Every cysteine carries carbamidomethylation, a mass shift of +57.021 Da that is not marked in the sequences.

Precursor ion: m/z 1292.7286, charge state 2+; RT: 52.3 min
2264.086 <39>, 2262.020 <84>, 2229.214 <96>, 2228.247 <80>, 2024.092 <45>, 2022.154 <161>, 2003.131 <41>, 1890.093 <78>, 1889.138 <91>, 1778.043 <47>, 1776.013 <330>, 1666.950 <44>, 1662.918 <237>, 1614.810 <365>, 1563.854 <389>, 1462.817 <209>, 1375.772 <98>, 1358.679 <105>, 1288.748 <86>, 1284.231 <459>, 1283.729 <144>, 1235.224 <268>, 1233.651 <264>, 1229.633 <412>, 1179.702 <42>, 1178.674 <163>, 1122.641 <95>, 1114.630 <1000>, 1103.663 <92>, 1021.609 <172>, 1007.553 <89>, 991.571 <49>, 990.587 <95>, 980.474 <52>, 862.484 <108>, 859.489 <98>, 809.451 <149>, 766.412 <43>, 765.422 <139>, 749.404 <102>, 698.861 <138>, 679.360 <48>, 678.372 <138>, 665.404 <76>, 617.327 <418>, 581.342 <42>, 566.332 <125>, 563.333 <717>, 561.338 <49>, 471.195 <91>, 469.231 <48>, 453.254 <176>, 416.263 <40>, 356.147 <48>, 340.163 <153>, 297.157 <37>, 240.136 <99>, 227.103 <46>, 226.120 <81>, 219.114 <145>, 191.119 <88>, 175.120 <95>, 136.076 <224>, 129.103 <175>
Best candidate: DLKPQNILVTSSGQIKLADFGLAR (high)
Formula: C115H194N32O35
Precursor mass error: +1.6 ppm
Matched intensity: 59%
Bond coverage: 17 of 23
Protein match: Cyclin-dependent kinase 6 (CDK6, Q00534)
Residues: 145-168
Species: Homo sapiens
Order not fixed by the main ion series: P4-Q5, N6-I7, G13-Q14, A18-D19, G21-A23
Fragment assignments: 175.120 = y1 +R, 416.263 = y4 +GLA, 563.333 = y5 +F, 749.404 = y7 +AD, 862.484 = y8 +L, 990.587 = y9 +K, 1103.663 = y10 +I, 1288.748 = y12 +GQ, 1375.772 = y13 +S, 1462.817 = y14 +S, 1563.854 = y15 +T, 1662.918 = y16 +V, 1776.013 = y17 +L, 2003.131 = y19 +NI, 2228.247 = y21 +PQ, 1114.630 = y21^2, 1178.674 = y22^2 +K, 1235.224 = y23^2 +L, 809.451 = b7, 1021.609 = b9 +LV, 1122.641 = b10 +T, 2022.154 = b19, 1890.093 = b18-NH3, 1283.729 = precursor-H2O^2, 1284.231 = precursor-NH3^2, 226.120 = internal PQ, 340.163 = internal PQN, 566.332 = internal PQNIL, 665.404 = internal PQNILV

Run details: This one is from Homo sapiens. Proteolysis was carried out with trypsin. Fragmentation: HCD.